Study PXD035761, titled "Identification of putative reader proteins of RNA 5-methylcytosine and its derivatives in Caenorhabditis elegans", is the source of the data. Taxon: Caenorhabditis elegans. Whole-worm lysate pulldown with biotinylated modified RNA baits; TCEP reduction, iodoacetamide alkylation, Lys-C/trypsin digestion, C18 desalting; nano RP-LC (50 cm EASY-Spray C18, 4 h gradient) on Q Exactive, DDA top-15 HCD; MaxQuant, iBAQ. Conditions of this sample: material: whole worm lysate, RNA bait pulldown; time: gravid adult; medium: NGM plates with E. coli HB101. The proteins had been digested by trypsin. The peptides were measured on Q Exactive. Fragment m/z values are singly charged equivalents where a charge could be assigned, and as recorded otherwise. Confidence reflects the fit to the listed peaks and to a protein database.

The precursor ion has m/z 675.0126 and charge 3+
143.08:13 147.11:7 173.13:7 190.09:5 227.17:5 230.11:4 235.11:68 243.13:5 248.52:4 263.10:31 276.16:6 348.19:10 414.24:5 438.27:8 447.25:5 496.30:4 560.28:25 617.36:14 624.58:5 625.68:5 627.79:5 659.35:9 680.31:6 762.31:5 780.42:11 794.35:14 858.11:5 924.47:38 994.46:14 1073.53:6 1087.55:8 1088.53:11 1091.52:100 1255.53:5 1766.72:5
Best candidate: AASLALLEYPSLNSTTDEK (almost certain)
PTMs: none; Monoisotopic mass: 2022.0157 Da; Precursor mass error: +0.1 ppm; Explained intensity: 36%; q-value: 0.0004; From protein: Lipoamide acyltransferase component of branched-chain alpha-keto acid dehydrogenase complex, mitochondrial (dbt-1, Q23571); Species: Caenorhabditis elegans; Precursor neutral mass: 2022.016 Da; Order not fixed by the main ion series: L4-A5, L6-E8, S11-L12, S14-D17
Assignments:
143.08 13 b2
147.11 7 y1
173.13 7 ?
190.09 5 ?
227.17 5 ?
230.11 4 b3
235.11 68 ?
243.13 5 ?
248.52 4 ?
263.10 31 ?
276.16 6 y2
348.19 10 ?
414.24 5 b5
438.27 8 ?
447.25 5 ?
496.30 4 ?
560.28 25 ?
617.36 14 ?
624.58 5 ?
625.68 5 ?
627.79 5 y11++
659.35 9 ?
680.31 6 y6
762.31 5 ?
780.42 11 ?
794.35 14 y7
858.11 5 ?
924.47 38 ?
994.46 14 y9
1073.53 6 ?
1087.55 8 ?
1088.53 11 ?
1091.52 100 y10
1255.53 5 ?
1766.72 5 ?